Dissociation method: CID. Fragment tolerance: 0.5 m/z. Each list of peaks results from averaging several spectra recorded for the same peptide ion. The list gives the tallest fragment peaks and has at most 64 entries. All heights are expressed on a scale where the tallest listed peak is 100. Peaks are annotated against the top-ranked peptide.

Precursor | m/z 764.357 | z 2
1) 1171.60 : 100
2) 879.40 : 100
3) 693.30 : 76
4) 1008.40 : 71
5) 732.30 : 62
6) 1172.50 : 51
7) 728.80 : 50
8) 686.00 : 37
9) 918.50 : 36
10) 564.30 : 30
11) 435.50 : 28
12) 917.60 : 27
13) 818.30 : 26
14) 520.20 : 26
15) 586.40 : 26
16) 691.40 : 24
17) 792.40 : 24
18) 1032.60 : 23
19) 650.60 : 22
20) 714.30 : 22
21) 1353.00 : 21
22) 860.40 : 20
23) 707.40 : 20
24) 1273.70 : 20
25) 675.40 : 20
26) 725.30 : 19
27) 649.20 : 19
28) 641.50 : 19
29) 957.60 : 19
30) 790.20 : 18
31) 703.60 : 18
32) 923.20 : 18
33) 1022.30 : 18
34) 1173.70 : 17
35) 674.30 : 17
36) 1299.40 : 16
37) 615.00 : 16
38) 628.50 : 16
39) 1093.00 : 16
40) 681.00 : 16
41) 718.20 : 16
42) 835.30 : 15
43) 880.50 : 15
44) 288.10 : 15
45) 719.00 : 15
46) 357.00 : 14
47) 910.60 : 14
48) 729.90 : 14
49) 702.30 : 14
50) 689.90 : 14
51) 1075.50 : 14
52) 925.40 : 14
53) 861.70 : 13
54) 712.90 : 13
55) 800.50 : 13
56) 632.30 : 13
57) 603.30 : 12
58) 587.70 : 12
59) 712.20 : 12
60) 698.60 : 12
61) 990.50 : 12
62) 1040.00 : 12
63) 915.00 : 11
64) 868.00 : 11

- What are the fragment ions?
  288.10: y2 +IR, 564.30: y4 +EF, 693.30: y5 +E, 792.40: y6 +V, 879.40: y7 +S, 1008.40: y8 +E, 1171.60: y9 +Y, 586.40: y9++, 707.40: y11++ +NQ, 357.00: b3 +NNQ, 520.20: b4 +Y, 649.20: b5 +E, 835.30: b7 +SV, 990.50: y8-H2O, 632.30: b5-NH3, 718.20: b6-H2O, 818.30: b7-NH3, 1075.50: b9-H2O, 880.50: y7 13C, 1172.50: y9 13C

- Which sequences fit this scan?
  NNQYESVEEFIR
Posterior probability: 99%
Runners-up: nothing close

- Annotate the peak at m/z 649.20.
  m/z: 649.20 | Ion: b5 | Description: the first 5 residues (NNQYE), charge 1+

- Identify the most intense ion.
  Peak at m/z 1171.60, assigned y9: the last 9 residues (YESVEEFIR), charge 1+.

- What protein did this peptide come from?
  Histone acetyltransferase gcn5 (gcn5, Q9UUK2), residues 399 to 410.

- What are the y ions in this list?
  y2, y4, y5, y6, y7, y8, y9 and y11.